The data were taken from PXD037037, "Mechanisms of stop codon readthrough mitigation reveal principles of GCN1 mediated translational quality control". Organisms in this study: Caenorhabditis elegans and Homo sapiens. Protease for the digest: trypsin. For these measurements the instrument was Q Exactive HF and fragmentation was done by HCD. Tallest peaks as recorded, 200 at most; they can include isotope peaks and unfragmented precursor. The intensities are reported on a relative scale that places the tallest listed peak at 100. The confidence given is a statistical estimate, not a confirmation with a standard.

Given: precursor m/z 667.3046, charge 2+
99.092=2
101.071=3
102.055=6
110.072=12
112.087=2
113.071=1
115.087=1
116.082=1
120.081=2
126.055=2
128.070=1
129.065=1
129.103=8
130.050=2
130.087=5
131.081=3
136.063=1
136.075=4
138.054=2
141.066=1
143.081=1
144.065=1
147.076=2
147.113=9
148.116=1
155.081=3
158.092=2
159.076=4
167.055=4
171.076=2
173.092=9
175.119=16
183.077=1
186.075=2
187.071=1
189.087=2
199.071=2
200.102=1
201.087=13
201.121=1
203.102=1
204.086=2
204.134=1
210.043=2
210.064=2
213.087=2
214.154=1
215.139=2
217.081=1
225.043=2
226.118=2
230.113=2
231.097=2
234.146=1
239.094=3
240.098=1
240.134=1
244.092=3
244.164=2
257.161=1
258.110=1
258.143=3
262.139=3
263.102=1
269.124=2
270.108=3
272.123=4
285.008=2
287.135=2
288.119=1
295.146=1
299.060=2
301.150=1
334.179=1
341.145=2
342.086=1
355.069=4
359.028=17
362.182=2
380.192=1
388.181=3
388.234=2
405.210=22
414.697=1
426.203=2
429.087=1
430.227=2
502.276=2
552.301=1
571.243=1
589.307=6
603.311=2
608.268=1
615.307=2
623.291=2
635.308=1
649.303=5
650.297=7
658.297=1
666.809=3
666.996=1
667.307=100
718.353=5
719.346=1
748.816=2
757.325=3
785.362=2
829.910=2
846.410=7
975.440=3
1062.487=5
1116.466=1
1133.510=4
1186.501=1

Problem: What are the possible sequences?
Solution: AEASEQESNGGVR - firm

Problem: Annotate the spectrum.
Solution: 101.071 = Q immonium | 102.055 = E immonium | 112.087 = R-NH3 immonium | 158.092 = y1-NH3 | 173.092 = a2 | 175.119 = y1 | 183.077 = b2-H2O | 201.087 = b2 | 257.161 = y2-NH3 | 270.108 = internal EAS-H2O | 272.123 = b3 | 288.119 = internal EAS | 341.145 = b4-H2O | 388.234 = y4 | 414.697 = y8-H2O++ | 502.276 = y5 | 589.307 = y6 | 658.297 = precursor-H2O++ | 667.307 = precursor++ | 718.353 = y7 | 846.410 = y8 | 975.440 = y9 | 1062.487 = y10 | 1133.510 = y11